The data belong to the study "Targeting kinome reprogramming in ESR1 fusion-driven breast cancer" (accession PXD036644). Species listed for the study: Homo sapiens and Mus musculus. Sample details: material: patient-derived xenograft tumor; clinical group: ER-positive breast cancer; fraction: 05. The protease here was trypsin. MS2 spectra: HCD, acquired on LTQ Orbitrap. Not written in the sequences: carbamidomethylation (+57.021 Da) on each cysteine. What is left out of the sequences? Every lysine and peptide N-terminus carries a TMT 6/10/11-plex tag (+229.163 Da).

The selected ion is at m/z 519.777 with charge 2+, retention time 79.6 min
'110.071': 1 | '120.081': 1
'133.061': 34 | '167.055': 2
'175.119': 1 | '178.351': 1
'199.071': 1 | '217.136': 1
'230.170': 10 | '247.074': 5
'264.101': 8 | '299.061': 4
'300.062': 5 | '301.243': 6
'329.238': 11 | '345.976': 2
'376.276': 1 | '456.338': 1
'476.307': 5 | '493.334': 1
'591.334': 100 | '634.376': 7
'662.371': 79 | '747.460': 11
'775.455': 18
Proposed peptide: VFDAIMN
P(correct): 99%
Calculated mass: 1037.5419 Da
Matched intensity: 93%
Precursor neutral mass: 1037.539 Da
Residues the ladder does not order: none
Explained peaks:
120.081	imm. F
133.061	y_1
230.170	intact tag
247.074	y_2-NH3
264.101	y_2
301.243	a_1
329.238	b_1
476.307	b_2
591.334	b_3
634.376	a_4
662.371	b_4
747.460	a_5
775.455	b_5